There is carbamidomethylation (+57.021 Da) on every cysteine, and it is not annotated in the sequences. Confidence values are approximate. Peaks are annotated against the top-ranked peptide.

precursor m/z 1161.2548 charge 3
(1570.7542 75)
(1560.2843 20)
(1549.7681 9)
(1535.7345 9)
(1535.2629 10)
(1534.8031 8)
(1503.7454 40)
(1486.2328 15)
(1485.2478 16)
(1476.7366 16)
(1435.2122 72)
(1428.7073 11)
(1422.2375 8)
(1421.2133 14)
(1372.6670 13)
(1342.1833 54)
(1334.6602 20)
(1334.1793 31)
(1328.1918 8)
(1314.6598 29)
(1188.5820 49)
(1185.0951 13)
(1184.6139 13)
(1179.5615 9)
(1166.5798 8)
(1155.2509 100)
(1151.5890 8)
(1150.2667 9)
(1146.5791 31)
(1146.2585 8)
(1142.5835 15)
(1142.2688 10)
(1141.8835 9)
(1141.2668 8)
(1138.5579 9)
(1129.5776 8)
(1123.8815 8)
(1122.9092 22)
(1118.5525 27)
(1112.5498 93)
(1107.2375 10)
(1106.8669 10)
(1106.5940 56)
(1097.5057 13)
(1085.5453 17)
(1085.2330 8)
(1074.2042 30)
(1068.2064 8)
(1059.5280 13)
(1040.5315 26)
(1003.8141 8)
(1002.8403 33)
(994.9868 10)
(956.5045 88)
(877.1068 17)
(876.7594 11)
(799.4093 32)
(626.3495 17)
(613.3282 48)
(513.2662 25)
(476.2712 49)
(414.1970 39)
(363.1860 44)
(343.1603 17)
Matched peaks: y3+ +TDK at 363.1860, y4+ +L at 476.2712, y5+ +H at 613.3282, y6+ +W at 799.4093, y9+ +PPI at 1106.5940, y16++ at 956.5045, y20++ at 1184.6139, y22++ +ME at 1314.6598, y24++ +ID at 1428.7073, y25++ +L at 1485.2478, y29+++ at 1122.9092, b3+ +DIN at 343.1603, b4+ +A at 414.1970, b5+ +V at 513.2662, b6+ +L at 626.3495, b14+ at 1570.7542, b17++ +VYR at 994.9868, b21++ at 1188.5820, b24++ +PPI at 1342.1833, b25++ +W at 1435.2122, b26++ +H at 1503.7454, b27++ +L at 1560.2843, y13-NH3+ at 1476.7366, b10-NH3+ at 1097.5057, precursor-H2O+++ at 1155.2509
Likeliest peptide: DINAVLIDMERQGDVYRQGTTPPIWHLTDK
Est. probability: 90%
Modifications: none
Formula: C153H241N43O48S
Share of listed intensity explained: 61%
Cleavages seen: 14 of 29
From protein: Double-stranded RNA-specific adenosine deaminase (ADAR, P55265)
Precursor neutral mass: 3480.743 Da
Order taken from the database: I2-N3, I7-D8, M9-E10, R11-D14, V15-R17, Q18-T21, P22-I24, T28-K30

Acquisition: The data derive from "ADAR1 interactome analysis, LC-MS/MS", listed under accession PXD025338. The sample comes from Homo sapiens. The sample: strain: HEK-293T; material: cells. The protein sample was treated with trypsin for digestion. The spectra come from Q Exactive, and fragmentation was by HCD.